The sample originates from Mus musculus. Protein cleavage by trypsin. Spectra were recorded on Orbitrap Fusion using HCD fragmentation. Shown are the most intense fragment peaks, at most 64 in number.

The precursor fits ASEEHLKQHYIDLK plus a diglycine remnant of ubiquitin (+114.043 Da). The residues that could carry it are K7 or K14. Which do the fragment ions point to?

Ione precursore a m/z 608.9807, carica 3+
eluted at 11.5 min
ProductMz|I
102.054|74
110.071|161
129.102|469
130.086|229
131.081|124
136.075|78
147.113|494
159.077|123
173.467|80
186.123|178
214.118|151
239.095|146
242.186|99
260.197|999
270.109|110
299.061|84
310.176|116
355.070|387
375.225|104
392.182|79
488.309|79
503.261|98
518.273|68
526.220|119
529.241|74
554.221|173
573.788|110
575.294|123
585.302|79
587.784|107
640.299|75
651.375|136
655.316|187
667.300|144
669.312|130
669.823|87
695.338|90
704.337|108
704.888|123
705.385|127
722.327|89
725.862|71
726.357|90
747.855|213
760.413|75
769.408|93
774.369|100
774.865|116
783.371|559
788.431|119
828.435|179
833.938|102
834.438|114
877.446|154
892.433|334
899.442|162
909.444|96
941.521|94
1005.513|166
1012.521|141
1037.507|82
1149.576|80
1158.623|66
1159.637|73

Result: site K7, ASEEHLK[+114.0429]QHYIDLK. Localization to K7 is in line with y1 at 147.113, y2 at 260.197 and b12²⁺ at 783.371; localization to K14 is not.

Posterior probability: 0.99
Ion assignments: y1 147.113, y2 260.197, y3 375.225, y4 488.309, y5 651.375, y6 788.431, y8 1158.623, y10²⁺ 704.888, y11²⁺ 769.408, y12²⁺ 833.938, y13²⁺ 877.446, y13³⁺ 585.302, b2 159.077, b5 554.221, b6 667.300, b7 909.444, b8 1037.507, b9²⁺ 587.784, b10²⁺ 669.312, b11²⁺ 725.862, b12²⁺ 783.371, y1-H2O 129.102, y1-NH3 130.086, y2-H2O 242.186, y11-H2O²⁺ 760.413, b3-H2O 270.109, b12-H2O²⁺ 774.369, b12-NH3²⁺ 774.865, a2 131.081, int. YID 392.182, int. HYID 529.241, imm E 102.054, imm H 110.071, imm Y 136.075, y10²⁺ 13C 705.385, b11²⁺ 13C 726.357, y12²⁺ 13C 834.438